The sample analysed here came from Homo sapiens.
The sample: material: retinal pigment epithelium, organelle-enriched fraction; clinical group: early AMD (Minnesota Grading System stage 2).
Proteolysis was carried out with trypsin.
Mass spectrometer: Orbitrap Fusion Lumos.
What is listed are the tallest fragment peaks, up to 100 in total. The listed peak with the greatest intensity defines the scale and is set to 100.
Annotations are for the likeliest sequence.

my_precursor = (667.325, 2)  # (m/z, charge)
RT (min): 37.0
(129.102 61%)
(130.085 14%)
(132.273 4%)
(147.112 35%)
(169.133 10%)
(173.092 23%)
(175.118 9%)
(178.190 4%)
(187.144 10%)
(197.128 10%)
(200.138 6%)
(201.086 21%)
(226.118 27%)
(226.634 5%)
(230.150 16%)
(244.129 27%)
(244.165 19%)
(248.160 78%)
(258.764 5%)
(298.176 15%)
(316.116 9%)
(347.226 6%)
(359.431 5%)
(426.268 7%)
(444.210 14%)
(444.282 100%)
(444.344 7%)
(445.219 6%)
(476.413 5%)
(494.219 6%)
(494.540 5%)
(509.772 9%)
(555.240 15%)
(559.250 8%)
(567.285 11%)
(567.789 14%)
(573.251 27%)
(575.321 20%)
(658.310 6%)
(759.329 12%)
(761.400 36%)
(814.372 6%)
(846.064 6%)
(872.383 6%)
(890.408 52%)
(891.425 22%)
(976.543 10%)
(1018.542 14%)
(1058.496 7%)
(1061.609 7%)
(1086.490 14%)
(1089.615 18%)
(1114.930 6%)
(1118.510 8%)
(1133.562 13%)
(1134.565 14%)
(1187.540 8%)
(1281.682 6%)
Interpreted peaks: y1 +K = 147.112; y2 +T = 248.160; y3 +V = 347.226; y4 +P = 444.282; y5 +M = 575.321; y6 +W = 761.400; y8 +KE = 1018.542; y8++ = 509.772; y9 +D = 1133.562; y9++ = 567.285; b2 +AE = 201.086; b3 +D = 316.116; b4 +K = 444.210; b5 +E = 573.251; b6 +W = 759.329; b8++ +MP = 494.219; b9 +V = 1086.490; b10 +T = 1187.540; y1-H2O = 129.102; y1-NH3 = 130.085; y2-H2O = 230.150; y4-H2O = 426.268; b5-H2O = 555.240; a2 = 173.092; a9 = 1058.496; PV-CO internal = 169.133; PV internal = 197.128; DK internal = 244.129; PVT internal = 298.176; DKEW internal = 559.250; y9++ isotope = 567.789; y9 isotope = 1134.565
ID: AEDKEWMPVTK (near certain)
Mods: none; Intensity explained: 71%; Bonds covered: 9 of 10; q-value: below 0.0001; Source protein: Small ribosomal subunit protein uS5 (RPS2, P15880); Observed mass: 1332.635 Da; Order not fixed by the main ion series: A1-E2